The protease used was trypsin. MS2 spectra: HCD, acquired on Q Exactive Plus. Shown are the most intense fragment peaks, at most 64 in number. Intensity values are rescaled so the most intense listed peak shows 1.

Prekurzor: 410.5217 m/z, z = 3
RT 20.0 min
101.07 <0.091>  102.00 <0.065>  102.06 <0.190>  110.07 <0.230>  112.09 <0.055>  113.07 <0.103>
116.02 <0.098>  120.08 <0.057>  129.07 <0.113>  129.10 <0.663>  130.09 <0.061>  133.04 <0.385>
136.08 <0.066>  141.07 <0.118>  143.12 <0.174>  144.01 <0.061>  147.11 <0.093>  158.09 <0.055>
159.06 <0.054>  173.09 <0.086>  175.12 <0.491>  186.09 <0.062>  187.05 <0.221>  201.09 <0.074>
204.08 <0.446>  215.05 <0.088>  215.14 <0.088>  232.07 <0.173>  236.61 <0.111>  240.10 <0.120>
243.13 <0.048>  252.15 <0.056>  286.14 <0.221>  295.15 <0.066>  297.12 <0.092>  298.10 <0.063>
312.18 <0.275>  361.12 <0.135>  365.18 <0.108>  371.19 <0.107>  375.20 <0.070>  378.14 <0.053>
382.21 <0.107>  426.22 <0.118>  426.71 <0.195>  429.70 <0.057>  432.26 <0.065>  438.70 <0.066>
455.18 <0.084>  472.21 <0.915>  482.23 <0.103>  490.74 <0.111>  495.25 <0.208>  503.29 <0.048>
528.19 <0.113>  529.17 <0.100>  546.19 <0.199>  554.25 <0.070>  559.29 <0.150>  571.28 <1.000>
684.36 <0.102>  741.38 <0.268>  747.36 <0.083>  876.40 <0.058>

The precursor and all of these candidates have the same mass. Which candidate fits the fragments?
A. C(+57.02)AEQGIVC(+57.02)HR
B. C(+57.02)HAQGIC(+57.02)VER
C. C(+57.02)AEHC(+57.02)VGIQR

C(+57.02)AEQGIVC(+57.02)HR (A).

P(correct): 99%
Fragment assignments: 101.07 is immonium Q; 102.06 is immonium E; 110.07 is immonium H; 112.09 is immonium R-NH3; 133.04 is a1; 158.09 is y1-NH3; 173.09 is internal-AE-CO; 175.12 is y1; 186.09 is internal-QG; 201.09 is internal-AE; 204.08 is a2; 232.07 is b2; 236.61 is y3²⁺; 286.14 is y4²⁺; 295.15 is y2-NH3; 298.10 is internal-C(+57.02)H; 312.18 is y2; 361.12 is b3; 371.19 is y6²⁺; 426.71 is y7-NH3²⁺; 455.18 is y3-NH3; 472.21 is y3; 490.74 is y8-H2O²⁺; 528.19 is b5-H2O; 529.17 is b5-NH3; 546.19 is b5; 554.25 is y4-NH3; 571.28 is y4; 684.36 is y5; 741.38 is y6
Further peaks fit a co-eluting peptide: LKLEEDKAER/3 at m/z 410.89, with 375.20 is y3; 503.29 is y4; 747.36 is y6; 876.40 is y7